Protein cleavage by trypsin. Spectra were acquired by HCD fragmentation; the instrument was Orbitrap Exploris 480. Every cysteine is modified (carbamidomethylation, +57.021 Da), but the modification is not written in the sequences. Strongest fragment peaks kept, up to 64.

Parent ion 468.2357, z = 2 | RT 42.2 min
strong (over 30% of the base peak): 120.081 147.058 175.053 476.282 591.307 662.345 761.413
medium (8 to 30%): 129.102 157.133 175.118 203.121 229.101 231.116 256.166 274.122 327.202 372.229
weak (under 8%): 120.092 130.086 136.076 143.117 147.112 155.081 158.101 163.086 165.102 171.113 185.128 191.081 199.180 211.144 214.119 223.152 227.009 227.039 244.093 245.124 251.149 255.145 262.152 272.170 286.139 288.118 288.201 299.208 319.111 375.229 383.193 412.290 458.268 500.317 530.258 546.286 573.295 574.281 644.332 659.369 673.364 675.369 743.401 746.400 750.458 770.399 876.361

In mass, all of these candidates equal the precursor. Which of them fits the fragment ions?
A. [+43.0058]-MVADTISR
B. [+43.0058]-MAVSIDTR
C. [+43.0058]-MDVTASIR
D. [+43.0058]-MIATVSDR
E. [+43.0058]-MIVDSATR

A

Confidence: strong
Fragment annotation: 143.117 internal-VA-28, 147.058 a1, 171.113 internal-VA, 175.053 b1, 175.118 y1, 245.124 y2-17, 262.152 y2, 274.122 b2, 286.139 internal-VAD, 288.118 internal-ADT, 458.268 y4-18, 476.282 y4, 573.295 y5-18, 574.281 y5-17, 591.307 y5, 644.332 y6-18, 662.345 y6, 743.401 y7-18, 761.413 y7